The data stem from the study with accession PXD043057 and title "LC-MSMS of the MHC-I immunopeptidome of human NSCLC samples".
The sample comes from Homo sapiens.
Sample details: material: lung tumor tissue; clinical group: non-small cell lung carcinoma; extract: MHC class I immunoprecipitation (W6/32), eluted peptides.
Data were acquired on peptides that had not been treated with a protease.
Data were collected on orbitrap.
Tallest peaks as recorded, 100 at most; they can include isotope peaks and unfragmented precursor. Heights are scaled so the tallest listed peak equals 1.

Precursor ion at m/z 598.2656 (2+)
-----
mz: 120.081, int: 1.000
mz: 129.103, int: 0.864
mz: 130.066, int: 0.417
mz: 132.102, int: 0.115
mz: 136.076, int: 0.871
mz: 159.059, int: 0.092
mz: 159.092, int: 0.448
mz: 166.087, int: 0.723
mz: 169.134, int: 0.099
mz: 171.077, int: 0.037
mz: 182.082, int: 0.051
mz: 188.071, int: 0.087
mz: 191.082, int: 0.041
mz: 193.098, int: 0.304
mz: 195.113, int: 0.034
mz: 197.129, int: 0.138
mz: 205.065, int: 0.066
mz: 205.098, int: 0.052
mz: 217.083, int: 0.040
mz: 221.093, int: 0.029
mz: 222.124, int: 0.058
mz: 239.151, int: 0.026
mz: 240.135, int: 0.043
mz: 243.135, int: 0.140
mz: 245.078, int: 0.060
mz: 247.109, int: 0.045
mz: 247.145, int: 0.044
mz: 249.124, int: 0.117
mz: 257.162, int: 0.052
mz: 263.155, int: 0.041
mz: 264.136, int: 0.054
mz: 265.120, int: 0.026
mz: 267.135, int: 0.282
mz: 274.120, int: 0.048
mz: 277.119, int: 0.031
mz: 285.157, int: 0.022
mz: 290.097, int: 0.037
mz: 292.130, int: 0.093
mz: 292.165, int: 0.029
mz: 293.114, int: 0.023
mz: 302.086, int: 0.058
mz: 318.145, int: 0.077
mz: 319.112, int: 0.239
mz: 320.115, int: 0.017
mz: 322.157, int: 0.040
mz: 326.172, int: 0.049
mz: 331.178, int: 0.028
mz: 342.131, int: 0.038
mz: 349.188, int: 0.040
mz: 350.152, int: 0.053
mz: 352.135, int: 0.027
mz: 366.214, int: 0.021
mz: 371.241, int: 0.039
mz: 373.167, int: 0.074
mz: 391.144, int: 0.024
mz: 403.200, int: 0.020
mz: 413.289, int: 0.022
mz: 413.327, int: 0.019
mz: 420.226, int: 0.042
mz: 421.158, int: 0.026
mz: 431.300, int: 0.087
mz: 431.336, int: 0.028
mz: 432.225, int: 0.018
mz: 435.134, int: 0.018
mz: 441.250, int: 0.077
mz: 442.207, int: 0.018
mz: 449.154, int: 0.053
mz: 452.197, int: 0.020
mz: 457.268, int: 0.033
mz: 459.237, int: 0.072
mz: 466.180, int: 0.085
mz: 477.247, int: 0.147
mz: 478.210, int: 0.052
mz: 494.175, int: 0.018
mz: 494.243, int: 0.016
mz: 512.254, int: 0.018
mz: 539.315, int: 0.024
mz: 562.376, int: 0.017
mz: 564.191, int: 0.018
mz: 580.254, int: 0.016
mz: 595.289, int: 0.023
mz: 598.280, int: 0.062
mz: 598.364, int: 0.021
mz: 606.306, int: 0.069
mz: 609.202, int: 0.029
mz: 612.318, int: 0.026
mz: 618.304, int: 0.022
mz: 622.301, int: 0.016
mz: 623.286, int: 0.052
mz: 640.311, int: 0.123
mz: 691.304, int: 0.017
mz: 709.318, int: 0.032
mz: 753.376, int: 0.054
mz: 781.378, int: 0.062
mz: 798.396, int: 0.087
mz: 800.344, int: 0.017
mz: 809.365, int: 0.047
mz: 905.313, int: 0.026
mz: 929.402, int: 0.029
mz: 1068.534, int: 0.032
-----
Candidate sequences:
- GYKQYWCTF | 99%
PTMs: none; Formula: C58H74N12O14S; Error: -0.1 ppm; Cleavages seen: 6 of 8; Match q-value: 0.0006; Protein: Fermitin family homolog 2 (FERMT2, Q96AC1); Protein's organism: Homo sapiens; Observed mass: 1194.517 Da; Residues the ladder does not order: G1-Y2, W6-C7
Matched peaks:
166.09	y1 +F
267.14	y2 +T
221.09	b2 +GY
349.19	b3 +K
477.25	b4 +Q
640.31	b5 +Y
929.40	b7 +WC
249.12	y2-18
352.14	y3-18
331.18	b3-18
459.24	b4-18
622.30	b5-18
623.29	b5-17
809.37	b6-17
193.10	a2
612.32	a5
205.07	CT internal
257.16	KQ internal
264.14	QY-28 internal
290.10	WC internal
292.13	QY internal
292.17	YK internal
322.16	YW-28 internal
350.15	YW internal
391.14	WCT internal
420.23	YKQ internal
478.21	QYW internal
606.31	KQYW internal
120.08	imm F
136.08	imm Y
159.09	imm W